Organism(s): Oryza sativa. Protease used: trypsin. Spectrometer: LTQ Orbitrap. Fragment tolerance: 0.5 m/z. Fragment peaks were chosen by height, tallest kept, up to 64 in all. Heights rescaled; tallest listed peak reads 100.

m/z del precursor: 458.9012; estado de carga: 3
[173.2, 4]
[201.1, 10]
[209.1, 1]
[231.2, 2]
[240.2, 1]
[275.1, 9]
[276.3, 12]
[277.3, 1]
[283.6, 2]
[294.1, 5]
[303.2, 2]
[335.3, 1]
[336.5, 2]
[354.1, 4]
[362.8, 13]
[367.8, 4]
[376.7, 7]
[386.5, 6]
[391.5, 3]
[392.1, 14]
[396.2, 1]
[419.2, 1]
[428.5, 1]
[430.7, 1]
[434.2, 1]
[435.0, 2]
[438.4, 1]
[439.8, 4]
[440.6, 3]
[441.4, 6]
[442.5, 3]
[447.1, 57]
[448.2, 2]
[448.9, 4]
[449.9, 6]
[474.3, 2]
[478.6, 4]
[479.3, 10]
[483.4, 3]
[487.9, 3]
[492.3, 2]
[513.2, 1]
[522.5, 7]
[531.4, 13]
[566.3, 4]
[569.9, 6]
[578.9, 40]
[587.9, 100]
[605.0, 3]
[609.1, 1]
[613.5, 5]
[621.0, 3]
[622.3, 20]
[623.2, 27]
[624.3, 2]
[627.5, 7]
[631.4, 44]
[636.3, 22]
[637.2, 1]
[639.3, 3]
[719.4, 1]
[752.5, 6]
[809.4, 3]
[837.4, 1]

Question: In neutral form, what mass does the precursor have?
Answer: 1373.682 Da = 3 × (m/z − 1.00728).

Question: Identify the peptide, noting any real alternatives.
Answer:
1) LSLSHTLGSSGC(+57.02)R | firm, 99%

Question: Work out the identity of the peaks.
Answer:
a2: 173.2
b2: 201.1
y5^2+: 283.6
b7^2+: 376.7
y3: 392.1
b9^2+: 448.9
y4 or y9-NH3^2+: 479.3
y9^2+: 487.9
y10^2+: 531.4
y5: 566.3
y11-H2O^2+: 578.9
y11^2+: 587.9
y12-H2O^2+: 622.3
y6: 623.2
y6 iso1: 624.3
y12^2+: 631.4
b6: 639.3
b7: 752.5
b8: 809.4
y8: 837.4